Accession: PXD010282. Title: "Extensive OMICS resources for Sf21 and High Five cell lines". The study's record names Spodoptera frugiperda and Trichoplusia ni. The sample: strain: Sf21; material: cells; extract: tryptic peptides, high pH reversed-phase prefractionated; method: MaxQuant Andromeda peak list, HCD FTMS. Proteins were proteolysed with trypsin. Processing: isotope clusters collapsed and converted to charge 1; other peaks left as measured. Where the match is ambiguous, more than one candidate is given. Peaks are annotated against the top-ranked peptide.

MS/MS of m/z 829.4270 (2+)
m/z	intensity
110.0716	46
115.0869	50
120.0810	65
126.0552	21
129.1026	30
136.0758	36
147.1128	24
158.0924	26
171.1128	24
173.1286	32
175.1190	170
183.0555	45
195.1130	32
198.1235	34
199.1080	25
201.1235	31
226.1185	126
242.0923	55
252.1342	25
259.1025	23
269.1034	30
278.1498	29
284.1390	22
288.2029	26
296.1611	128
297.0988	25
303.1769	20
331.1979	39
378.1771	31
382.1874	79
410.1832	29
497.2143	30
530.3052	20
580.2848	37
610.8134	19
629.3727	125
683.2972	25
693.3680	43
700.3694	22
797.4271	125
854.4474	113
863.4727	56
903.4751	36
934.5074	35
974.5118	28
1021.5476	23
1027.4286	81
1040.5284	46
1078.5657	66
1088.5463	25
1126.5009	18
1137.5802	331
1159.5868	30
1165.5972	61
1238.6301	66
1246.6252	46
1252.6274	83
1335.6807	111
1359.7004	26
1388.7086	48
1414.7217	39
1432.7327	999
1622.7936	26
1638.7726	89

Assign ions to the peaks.
158.09: y1-NH3; 171.11: internal-PT-CO; 175.12: y1; 195.11: internal-PP; 198.12: a2; 199.11: internal-PT; 226.12: b2; 252.13: internal-GPP; 278.15: internal-PPT-H2O; 284.14: internal-PW; 296.16: internal-PPT; 303.18: y3; 610.81: y12-H2O 2+; 700.37: y7; 797.43: y8; 854.45: y9; 1040.53: y10; 1137.58: y11; 1238.63: y12; 1335.68: y13; 1414.72: y14-H2O; 1432.73: y14

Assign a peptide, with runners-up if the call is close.
PQPPTPWGPPTAQAGR [secure]

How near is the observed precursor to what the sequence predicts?
The calculated m/z is 829.4259, so the error is +1.3 ppm.

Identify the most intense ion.
The ion y14 gives the peak at m/z 1432.7327; it corresponds to the last 14 residues (PPTPWGPPTAQAGR), charge 1+.

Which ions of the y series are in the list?
y1, y3, y7, y8, y9, y10, y11, y12, y13 and y14.

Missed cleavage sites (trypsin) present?
Count: 0.